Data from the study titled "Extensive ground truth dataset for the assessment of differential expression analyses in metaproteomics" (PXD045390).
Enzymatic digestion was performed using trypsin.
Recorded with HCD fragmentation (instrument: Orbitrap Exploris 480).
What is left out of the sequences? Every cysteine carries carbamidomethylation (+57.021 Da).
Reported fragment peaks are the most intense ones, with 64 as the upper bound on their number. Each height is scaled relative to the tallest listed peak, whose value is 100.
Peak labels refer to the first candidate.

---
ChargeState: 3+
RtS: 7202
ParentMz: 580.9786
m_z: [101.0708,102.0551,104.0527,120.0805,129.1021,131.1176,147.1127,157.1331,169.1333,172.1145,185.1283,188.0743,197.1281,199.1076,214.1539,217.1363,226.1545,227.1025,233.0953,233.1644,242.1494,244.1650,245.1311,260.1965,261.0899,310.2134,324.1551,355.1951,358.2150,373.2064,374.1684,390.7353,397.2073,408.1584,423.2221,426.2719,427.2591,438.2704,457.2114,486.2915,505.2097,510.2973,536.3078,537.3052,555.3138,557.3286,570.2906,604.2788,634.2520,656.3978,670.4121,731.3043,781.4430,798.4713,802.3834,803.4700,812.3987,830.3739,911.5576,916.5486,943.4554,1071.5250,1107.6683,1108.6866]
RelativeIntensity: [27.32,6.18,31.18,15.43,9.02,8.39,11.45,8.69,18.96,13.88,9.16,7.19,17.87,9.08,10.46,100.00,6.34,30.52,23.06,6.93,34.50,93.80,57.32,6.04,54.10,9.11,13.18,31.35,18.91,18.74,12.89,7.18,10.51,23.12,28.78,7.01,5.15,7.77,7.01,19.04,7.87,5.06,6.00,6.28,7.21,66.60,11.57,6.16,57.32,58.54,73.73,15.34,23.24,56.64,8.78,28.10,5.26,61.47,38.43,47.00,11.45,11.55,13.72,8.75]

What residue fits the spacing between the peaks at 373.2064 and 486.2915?
Gap 113.0851: leucine or isoleucine (L/I), residue mass 113.0841.

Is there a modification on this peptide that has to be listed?
No.

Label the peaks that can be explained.
y2 244.1650 | y6 670.4121 | y5 557.3286 | b7 830.3739 | b5 634.2520 | y7 798.4713 | b2 261.0899 | y8 911.5576 | internal IQ 242.1494 | y3-H2O 355.1951 | Imm-M 104.0527 | internal PE 227.1025 | internal PEPV 423.2221 | Imm-Q 101.0708 | y7-NH3 781.4430 | b3 408.1584 | a2 233.0953 | y4 486.2915 | internal PV-CO 169.1333 | y3 373.2064 | internal PV 197.1281 | Imm-F 120.0805 | b6 731.3043 | y10 1107.6683 | internal PEP 324.1551 | internal EFP 374.1684 | b9 1071.5250 | y1 147.1127 | b8 943.4554 | internal IQ-CO 214.1539 | internal IA 185.1283 | internal PVI 310.2134 | internal PE-CO 199.1076 | y1-H2O 129.1021 | a7 802.3834 | internal IA-CO 157.1331 | b4 505.2097 | internal PVIQ 438.2704 | y7-H2O^2 390.7353 | internal IQIA 426.2719 | y2-H2O 226.1545 | Imm-E 102.0551 | internal PEPVI 536.3078

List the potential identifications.
MEFPEPVIQIAIEPK (prob. 99%)
Probable second peptide in the scan: MILFPAIDLK, 2+, precursor 580.84. Ions: b2 245.1311 | y2 260.1965 | b3 358.2150 | y6 656.3978 | y7 803.4700 | y8 916.5486